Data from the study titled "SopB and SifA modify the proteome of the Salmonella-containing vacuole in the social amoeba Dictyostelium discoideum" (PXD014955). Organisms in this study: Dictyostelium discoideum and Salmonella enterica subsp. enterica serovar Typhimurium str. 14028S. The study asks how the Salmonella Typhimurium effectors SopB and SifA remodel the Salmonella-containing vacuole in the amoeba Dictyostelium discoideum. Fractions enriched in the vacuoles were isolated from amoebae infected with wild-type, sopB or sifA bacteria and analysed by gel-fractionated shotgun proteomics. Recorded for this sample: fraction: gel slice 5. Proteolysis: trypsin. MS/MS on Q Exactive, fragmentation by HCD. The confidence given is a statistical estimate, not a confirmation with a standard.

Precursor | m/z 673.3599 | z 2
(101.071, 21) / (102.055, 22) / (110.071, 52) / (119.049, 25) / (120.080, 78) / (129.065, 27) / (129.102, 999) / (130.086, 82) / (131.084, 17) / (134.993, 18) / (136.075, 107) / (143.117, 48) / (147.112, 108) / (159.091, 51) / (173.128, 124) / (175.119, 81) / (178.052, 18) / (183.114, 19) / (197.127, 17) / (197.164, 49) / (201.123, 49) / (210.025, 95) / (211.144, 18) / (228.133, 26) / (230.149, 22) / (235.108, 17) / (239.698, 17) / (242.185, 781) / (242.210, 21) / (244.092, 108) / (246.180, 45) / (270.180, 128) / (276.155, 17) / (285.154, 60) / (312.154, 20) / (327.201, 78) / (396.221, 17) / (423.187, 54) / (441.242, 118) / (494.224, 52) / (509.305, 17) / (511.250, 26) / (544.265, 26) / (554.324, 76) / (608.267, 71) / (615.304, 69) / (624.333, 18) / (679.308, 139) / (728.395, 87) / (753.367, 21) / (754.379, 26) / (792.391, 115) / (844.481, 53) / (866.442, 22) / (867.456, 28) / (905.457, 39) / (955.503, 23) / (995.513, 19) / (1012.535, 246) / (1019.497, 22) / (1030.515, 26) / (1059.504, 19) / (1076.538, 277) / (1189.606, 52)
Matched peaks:
y1 147.112
y2 276.155
y3 423.187
y4 494.224
y5 608.267
y6 679.308
y7 792.391
y8 905.457
y9 1019.497
y10 1076.538
y11 1189.606
b2 270.180
b3 327.201
b4 441.242
b5 554.324
y1-NH3 130.086
y5-CH4SO 544.265
y6-CH4SO 615.304
y10-CH4SO 1012.535
y10-NH3 1059.504
a1 129.102
a2 242.185
internal-NL 228.133
internal-IGN 285.154
Imm-E 102.055
Candidate: [Carbamidomethyl]-VIGNLIANAM[Oxidation]EK (confidence 85%)
Chemical formula: C57H100N16O19S
Calculated monoisotopic mass: 1344.7071 Da
Matched intensity: 70%
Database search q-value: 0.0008
Protein match: 60 kDa heat shock protein, mitochondrial (hspA, Q54J97)
Neutral mass: 1344.705 Da
Residues whose order the peaks leave open: none